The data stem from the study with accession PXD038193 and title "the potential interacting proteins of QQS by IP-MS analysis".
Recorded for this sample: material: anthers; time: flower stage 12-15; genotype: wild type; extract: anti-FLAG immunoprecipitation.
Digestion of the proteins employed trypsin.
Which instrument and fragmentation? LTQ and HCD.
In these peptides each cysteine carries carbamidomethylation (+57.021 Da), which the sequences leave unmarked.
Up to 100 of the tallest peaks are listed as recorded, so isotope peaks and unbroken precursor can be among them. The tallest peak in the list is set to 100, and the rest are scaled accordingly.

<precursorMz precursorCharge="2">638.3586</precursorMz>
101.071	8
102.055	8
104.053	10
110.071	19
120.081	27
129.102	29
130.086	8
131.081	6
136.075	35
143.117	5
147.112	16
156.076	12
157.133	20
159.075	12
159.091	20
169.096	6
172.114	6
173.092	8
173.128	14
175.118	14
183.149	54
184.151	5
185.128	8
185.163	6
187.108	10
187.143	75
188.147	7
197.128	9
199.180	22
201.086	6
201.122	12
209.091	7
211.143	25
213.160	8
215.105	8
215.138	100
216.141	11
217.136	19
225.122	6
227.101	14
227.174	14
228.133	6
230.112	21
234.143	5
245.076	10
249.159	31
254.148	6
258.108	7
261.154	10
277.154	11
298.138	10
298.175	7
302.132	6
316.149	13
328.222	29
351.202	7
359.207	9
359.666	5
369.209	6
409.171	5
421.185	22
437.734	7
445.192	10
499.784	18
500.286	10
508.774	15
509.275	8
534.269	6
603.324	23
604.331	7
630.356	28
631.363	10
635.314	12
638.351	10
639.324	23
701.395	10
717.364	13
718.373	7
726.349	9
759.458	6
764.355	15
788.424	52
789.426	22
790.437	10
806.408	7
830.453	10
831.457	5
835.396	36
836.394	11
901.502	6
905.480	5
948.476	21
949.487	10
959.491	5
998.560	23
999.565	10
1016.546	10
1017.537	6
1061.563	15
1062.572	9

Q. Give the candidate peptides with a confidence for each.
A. TLLLAETICNK
Match confidence: good, 90%

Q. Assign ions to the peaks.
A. imm E 102.055, y1-H2O 129.102, y1-NH3 130.086, y1 147.112, a2 187.143, a2 isotope 188.147, b2-H2O 197.128, b2 215.138, b2 isotope 216.141, y2 261.154, int. AET 302.132, b3 328.222, y3 421.185, y4 534.269, y5 635.314, precursor^2+ 638.351, y6 764.355, y7 835.396, y7 isotope 836.394, y8 948.476, y8 isotope 949.487, y9 1061.563, y9 isotope 1062.572